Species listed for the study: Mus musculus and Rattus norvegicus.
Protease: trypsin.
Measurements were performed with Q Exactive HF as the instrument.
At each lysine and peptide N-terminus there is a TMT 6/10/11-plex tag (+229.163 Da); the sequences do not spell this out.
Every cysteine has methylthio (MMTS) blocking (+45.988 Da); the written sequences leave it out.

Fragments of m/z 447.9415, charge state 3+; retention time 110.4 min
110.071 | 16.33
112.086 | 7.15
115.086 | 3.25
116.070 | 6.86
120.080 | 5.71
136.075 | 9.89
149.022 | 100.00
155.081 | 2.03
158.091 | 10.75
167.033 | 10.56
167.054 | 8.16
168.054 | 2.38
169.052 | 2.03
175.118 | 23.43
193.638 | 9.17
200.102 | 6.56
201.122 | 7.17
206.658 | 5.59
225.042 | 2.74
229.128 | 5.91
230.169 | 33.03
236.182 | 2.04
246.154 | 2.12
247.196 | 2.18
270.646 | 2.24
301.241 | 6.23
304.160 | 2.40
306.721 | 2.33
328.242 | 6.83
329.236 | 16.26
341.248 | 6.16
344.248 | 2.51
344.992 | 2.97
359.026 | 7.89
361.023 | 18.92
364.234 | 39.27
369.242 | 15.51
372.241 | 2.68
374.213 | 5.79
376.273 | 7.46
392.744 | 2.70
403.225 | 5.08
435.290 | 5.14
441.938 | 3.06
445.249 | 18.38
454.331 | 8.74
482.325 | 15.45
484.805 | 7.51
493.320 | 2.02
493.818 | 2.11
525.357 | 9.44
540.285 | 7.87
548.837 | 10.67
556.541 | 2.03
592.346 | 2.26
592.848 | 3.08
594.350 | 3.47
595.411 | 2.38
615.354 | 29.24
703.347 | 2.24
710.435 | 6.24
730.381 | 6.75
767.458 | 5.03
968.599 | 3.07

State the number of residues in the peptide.
The peptide has 10 residues.

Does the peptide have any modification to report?
No, none to report.

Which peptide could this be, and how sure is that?
  RLLDGLAQAR 99%

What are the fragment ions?
y1+ = 175.12; y2+ = 246.15; y3+ = 374.21; y4+ = 445.25; y6+ = 615.35; y7+ = 730.38; b1++ = 193.64; b3++ = 306.72; b4++ = 364.23; b5++ = 392.74; b7+ = 968.60; b7++ = 484.81; b8++ = 548.84; y1-NH3+ = 158.09; y2-NH3+ = 229.13; b2-NH3+ = 482.33; b3-NH3+ = 595.41; b4-NH3+ = 710.44; b5-NH3+ = 767.46; parent-H2O+++ = 441.94; Imm-R-NH3 = 112.09; tag ion = 230.17

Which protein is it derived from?
1-phosphatidylinositol 4,5-bisphosphate phosphodiesterase beta-3 (Plcb3, P51432, Mus musculus), residues 992 to 1001 (shared; other genes: 1).

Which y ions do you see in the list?
y1, y2, y3, y4, y6 and y7.

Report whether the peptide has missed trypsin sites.
After R1; 1 in total.